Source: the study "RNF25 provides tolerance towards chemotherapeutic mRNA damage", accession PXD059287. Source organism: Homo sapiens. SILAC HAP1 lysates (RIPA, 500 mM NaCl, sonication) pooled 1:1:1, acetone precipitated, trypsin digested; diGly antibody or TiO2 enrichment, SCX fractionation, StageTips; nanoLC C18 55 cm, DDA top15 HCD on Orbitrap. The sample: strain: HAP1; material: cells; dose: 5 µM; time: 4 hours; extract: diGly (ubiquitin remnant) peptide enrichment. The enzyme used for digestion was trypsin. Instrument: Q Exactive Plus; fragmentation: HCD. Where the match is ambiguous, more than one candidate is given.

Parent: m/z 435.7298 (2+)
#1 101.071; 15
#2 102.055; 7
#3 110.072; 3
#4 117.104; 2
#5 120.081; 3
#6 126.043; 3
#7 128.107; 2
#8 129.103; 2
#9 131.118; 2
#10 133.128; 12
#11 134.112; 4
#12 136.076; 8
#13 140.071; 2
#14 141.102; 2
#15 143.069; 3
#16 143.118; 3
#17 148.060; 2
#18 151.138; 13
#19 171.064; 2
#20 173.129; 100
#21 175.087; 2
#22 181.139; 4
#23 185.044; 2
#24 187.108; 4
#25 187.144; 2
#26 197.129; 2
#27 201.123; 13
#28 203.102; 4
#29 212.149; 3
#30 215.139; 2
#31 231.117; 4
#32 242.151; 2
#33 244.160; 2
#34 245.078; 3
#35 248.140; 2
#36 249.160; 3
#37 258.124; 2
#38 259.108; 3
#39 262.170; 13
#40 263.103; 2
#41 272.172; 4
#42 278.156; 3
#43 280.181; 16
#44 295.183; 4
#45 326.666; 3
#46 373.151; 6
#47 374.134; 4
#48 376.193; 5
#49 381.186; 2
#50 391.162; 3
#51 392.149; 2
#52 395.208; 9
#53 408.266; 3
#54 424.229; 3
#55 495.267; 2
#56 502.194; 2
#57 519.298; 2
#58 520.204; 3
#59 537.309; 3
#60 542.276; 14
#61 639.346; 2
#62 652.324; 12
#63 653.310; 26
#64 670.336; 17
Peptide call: SLQFDEK[+4.0251] (99%)
Mods: a SILAC label on K7; Calculated monoisotopic mass: 869.4433 Da; Intensity explained: 70%; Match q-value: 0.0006; Source protein: RPA-interacting protein (RPAIN, Q86UA6); Location: 115-121; Precursor neutral mass: 869.445 Da
Peak annotations:
* 151.138 = y1
* 280.181 = y2
* 395.208 = y3
* 542.276 = y4
* 670.336 = y5
* 201.123 = b2
* 133.128 = y1-H2O
* 134.112 = y1-NH3
* 262.170 = y2-H2O
* 652.324 = y5-H2O
* 653.310 = y5-NH3
* 326.666 = y5-H2O²⁺
* 173.129 = a2
* 242.151 = internal LQ
* 245.078 = internal DE
* 263.103 = internal FD
* 391.162 = internal QFD
* 520.204 = internal QFDE
* 101.071 = immonium Q
* 102.055 = immonium E
* 120.081 = immonium F